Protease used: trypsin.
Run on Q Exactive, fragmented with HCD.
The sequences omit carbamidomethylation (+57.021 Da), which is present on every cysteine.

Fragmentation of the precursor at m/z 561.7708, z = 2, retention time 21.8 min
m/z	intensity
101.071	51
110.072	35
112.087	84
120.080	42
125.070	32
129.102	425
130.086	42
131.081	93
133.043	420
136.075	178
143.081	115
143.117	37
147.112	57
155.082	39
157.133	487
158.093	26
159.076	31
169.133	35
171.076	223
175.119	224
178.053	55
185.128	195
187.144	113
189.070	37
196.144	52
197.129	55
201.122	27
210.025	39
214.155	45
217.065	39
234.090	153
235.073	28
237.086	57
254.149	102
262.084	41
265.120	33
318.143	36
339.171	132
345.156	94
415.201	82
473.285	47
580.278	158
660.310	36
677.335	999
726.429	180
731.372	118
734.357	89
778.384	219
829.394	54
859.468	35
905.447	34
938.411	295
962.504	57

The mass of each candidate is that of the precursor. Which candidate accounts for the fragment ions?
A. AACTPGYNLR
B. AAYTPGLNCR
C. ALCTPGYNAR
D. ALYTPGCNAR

Candidate C.

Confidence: 0.99
Interpreted peaks:
mz,ion
112.09,R-NH3 immonium
133.04,C(cam) immonium
136.08,Y immonium
155.08,internal-PG
157.13,a2
158.09,y1-NH3
175.12,y1
185.13,b2
234.09,internal-CT-CO
262.08,internal-CT
318.14,internal-PGY
339.17,y6++
345.16,b3
580.28,y5
660.31,y6-NH3
677.34,y6
778.38,y7
938.41,y8